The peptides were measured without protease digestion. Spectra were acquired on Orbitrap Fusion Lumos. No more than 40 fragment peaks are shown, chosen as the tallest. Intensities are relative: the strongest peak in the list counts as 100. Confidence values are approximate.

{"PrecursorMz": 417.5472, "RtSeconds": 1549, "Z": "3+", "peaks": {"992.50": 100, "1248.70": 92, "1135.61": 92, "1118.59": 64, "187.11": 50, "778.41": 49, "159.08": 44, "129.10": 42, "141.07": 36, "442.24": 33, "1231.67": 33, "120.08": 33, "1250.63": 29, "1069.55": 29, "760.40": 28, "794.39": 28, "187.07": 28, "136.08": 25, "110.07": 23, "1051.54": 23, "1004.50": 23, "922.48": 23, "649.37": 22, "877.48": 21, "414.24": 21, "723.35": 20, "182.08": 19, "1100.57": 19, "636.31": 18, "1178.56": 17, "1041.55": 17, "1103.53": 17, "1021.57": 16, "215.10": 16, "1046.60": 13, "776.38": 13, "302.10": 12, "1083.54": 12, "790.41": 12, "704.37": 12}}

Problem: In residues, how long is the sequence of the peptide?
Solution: 11 residues.

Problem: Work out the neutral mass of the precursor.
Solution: Taking the proton mass 1.00728 off the m/z and then multiplying by 3 gives 1249.620 Da.

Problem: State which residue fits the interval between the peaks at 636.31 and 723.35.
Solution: The distance between the peaks is 87.04, which fits the residue mass of serine (S), 87.03.

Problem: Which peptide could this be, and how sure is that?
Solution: REGVHGSAKFY, 0.99

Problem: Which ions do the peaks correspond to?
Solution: 110.07 [immonium H], 120.08 [immonium F], 136.08 [immonium Y], 182.08 [y1], 414.24 [a4], 442.24 [b4], 636.31 [b6], 723.35 [b7], 776.38 [b8-H2O], 794.39 [b8], 922.48 [b9], 1041.55 [a10], 1051.54 [b10-H2O], 1069.55 [b10], 1250.63 [prec]

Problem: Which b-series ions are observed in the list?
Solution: b4, b6, b7, b8, b9 and b10.

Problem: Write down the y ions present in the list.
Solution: y1.

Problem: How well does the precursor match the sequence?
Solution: m/z calculated: 417.5474. Resulting error: -0.5 ppm.